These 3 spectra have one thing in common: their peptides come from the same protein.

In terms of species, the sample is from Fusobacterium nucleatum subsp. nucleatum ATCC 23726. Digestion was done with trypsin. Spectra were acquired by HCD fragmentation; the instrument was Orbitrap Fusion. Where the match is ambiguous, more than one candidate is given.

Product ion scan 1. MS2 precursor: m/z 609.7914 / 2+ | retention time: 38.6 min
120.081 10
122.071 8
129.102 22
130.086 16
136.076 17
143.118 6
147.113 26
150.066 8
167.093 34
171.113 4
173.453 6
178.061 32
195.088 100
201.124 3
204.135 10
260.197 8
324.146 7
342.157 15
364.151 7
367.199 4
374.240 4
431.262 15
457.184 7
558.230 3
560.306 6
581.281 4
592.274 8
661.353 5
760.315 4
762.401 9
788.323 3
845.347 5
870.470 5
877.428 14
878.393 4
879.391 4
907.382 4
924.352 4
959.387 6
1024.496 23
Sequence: GHFDTTEGNIK
Probability correct: 99%
Fragment matches: 120.081: immonium F | 129.102: y1-H2O | 130.086: y1-NH3 | 147.113: y1 | 167.093: a2 | 195.088: b2 | 260.197: y2 | 324.146: b3-H2O | 342.157: b3 | 364.151: int. FDT | 374.240: y3 | 431.262: y4 | 457.184: b4 | 558.230: b5 | 560.306: y5 | 581.281: y10(2+) | 661.353: y6 | 762.401: y7 | 788.323: b7 | 845.347: b8 | 877.428: y8 | 959.387: b9 | 1024.496: y9

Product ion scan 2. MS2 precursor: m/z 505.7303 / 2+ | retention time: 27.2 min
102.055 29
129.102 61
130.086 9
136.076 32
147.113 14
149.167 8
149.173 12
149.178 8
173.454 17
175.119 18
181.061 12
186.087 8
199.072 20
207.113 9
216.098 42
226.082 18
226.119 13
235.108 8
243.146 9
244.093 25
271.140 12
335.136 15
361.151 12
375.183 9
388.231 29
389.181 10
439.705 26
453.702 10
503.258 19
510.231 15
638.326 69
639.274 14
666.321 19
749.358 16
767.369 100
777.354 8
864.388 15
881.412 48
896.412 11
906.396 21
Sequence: NEEGYRDK
Probability correct: 99%
Fragment matches: 102.055: immonium E | 129.102: y1-H2O | 130.086: y1-NH3 | 136.076: immonium Y | 147.113: y1 | 216.098: a2 | 226.082: b2-H2O | 244.093: b2 | 375.183: y6-H2O(2+) | 439.705: y7-H2O(2+) | 638.326: y5 | 749.358: y6-H2O | 767.369: y6 | 896.412: y7

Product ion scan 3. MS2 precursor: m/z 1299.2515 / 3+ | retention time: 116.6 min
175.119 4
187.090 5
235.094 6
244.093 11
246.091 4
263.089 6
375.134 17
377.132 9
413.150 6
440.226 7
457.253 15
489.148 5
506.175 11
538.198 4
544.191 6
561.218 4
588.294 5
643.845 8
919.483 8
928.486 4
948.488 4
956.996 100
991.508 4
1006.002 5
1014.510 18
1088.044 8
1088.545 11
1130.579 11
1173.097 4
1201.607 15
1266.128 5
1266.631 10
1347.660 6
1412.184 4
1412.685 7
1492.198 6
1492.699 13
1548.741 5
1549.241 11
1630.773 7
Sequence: MMNEMYLC(+57.02)EYEGGLFN(+0.98)GGAAQLERPNAFLMPQGR
Probability correct: 99%
Fragment matches: 175.119: y1 | 235.094: a2 | 244.093: int. NE | 246.091: int. MN | 263.089: b2 | 375.134: int. MNE | 377.132: b3 | 440.226: y4-NH3 | 457.253: y4 | 489.148: b4-NH3 | 506.175: b4 | 538.198: int. NEMY | 588.294: y5 | 643.845: y11(2+) | 919.483: y8 | 928.486: y17(2+) | 948.488: y18-NH3(2+) | 956.996: y18(2+) | 1006.002: y19-NH3(2+) | 1014.510: y19(2+) | 1088.044: y20(2+) | 1088.545: y20(2+) 13C | 1130.579: y10 | 1173.097: y22(2+) | 1201.607: y23(2+) | 1266.128: y24(2+) | 1266.631: y24(2+) 13C | 1347.660: y25(2+) | 1412.184: y26(2+) | 1412.685: y26(2+) 13C | 1492.198: y27(2+) | 1492.699: y27(2+) 13C | 1548.741: y28(2+) | 1549.241: y28(2+) 13C

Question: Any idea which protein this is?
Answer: Beta-eliminating lyase (tnaA, D5RF17).

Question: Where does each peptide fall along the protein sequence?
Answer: MMNEMYLCEYEGGLFNGGAAQLERPNAFLMPQGR (116-149), GHFDTTEGNIK (178-188), NEEGYRDK (291-298).

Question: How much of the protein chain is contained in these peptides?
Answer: In residues: 53 of 545, or 10%.